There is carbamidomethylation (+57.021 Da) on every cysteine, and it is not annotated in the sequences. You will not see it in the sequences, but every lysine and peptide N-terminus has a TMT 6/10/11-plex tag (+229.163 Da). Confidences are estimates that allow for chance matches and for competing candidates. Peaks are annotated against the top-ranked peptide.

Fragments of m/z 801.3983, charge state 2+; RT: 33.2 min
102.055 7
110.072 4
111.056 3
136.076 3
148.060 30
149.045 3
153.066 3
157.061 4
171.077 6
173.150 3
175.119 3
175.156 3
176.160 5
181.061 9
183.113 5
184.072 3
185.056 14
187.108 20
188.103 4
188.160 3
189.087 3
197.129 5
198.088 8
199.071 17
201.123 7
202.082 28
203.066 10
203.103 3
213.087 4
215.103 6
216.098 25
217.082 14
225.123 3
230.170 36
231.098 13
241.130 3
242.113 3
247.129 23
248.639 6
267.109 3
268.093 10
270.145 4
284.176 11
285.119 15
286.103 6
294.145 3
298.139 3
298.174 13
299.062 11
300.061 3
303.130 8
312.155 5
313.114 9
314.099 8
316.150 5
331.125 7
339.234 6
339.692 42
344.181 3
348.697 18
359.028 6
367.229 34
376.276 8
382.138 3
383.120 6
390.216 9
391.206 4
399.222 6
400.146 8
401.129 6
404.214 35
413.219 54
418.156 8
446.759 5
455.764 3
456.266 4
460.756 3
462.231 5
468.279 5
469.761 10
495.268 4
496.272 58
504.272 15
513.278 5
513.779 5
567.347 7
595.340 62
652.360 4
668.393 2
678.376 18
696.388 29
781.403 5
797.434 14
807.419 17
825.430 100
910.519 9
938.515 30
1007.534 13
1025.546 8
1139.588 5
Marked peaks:
- y1+, 148.060
- y2+, 247.129
- b1+, 367.229
- b2+, 496.272
- b3+, 595.340
- b4+, 696.388
- b5+, 825.430
- b6+, 938.515
- b6++, 469.761
- b7+, 1025.546
- b7++, 513.278
- b8+, 1139.588
- b4-H2O+, 678.376
- b5-H2O+, 807.419
- b6-H2O++, 460.756
- b7-H2O+, 1007.534
- b7-H2O++, 504.272
- a1+, 339.234
- a2+, 468.279
- a3+, 567.347
- a4+, 668.393
- a5+, 797.434
- a6+, 910.519
- int(VT-H2O), 183.113
- int(SN-H2O), 184.072
- int(DV-CO), 187.108
- int(NT-CO), 188.103
- int(TD-CO), 189.087
- int(NT-H2O), 198.088
- int(TD-H2O), 199.071
- int(VT), 201.123
- int(SN), 202.082
- int(TE-CO), 203.103
- int(TE-H2O), 213.087
- int(DV), 215.103
- int(NT), 216.098
- int(TD), 217.082
- int(TE), 231.098
- int(SNT-H2O), 285.119
- int(TDV-H2O), 298.139
- int(SNT), 303.130
- int(NTD-H2O), 313.114
- int(TDV), 316.150
- int(NTD), 331.125
- int(TEI), 344.181
- int(SNTD), 418.156
- immonium E, 102.055
- immonium H, 110.072
- intact tag, 230.170
- b7++ isotope, 513.779
Possible sequences:
  HEVTEISNTDVE - 0.99
Modifications: only the fixed ones
Bonds covered: 10 of 11
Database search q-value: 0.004
Source protein: AHNAK nucleoprotein (Ahnak, E9Q616)
Position in protein: 188-199
Taxon: Mus musculus
Observed mass: 1600.782 Da

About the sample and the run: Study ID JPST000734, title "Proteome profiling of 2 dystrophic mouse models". Taxon: Mus musculus. Sample details: strain: C57BL/6 background; material: tibialis anterior muscle; health: mixed: healthy and Duchenne muscular dystrophy models; time: 16 weeks of age; multiplexed genotypes: wild type, mdx, mdx52 (3 mice each); fraction: IEF fraction 17. Digestion of the proteins employed trypsin. Instrument = Q Exactive; fragmentation = HCD.